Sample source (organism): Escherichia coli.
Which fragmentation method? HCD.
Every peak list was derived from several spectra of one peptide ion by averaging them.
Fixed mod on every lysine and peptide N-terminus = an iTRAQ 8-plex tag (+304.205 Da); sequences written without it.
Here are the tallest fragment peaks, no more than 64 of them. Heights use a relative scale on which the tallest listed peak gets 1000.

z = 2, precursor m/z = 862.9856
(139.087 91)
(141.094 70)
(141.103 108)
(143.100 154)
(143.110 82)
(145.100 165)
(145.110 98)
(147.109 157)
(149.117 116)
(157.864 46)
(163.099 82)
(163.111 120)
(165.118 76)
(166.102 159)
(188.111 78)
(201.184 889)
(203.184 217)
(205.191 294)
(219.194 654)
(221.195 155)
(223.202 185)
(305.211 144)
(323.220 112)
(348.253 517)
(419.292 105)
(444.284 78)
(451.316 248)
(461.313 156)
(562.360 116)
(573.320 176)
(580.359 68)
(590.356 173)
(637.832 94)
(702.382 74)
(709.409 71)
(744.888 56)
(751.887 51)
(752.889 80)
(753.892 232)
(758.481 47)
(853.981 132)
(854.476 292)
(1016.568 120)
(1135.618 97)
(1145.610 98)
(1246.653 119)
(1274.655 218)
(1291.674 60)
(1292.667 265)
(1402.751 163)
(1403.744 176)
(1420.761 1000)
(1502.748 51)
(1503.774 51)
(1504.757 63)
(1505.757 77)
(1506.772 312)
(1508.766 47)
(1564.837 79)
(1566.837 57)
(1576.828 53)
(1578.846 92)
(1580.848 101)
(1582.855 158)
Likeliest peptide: REPVTEEEK, 99%
Modified residues: only the fixed ones; Calculated mass: 1723.9566 Da; Share of listed intensity explained: 20%; Backbone bonds with an ion: 5 of 8; Species: Escherichia coli; Stretches of unproven order: P3-E6
Assigned peaks:
- tag ion, 305.211
- y1, 451.316
- b1, 461.313
- a2, 562.360
- y2, 580.359
- b2, 590.356
- b8^2, 637.832
- y3, 709.409
- parent-18^2, 853.981
- parent-17^2, 854.476
- b6, 1016.568
- y7, 1135.618
- b7, 1145.610
- y8-18, 1246.653
- b8, 1274.655